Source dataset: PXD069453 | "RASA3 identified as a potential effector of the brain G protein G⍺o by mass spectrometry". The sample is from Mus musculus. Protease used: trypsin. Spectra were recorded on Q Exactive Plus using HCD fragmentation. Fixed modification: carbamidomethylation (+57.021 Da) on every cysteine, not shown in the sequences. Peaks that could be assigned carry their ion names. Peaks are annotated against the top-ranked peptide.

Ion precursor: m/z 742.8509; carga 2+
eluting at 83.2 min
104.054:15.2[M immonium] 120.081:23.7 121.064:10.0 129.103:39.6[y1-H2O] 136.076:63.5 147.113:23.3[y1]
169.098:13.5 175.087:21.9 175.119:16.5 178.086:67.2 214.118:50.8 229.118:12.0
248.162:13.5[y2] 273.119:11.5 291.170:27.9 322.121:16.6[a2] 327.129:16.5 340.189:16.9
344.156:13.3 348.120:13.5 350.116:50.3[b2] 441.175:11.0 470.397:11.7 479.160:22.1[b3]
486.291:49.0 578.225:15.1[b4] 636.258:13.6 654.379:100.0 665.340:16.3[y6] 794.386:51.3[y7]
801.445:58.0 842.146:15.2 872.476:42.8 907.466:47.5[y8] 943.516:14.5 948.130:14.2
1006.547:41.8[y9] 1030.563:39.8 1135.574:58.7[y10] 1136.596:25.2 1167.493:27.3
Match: M[Oxidation]W[Oxidation]EVLESTTQTK [strong]
Calculated mass: 1483.6865 Da
Precursor error: +0.5 ppm
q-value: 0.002
Protein: Spectrin beta chain, non-erythrocytic 1 (Sptbn1, Q62261)
Position in protein: 1361-1372
Species: Mus musculus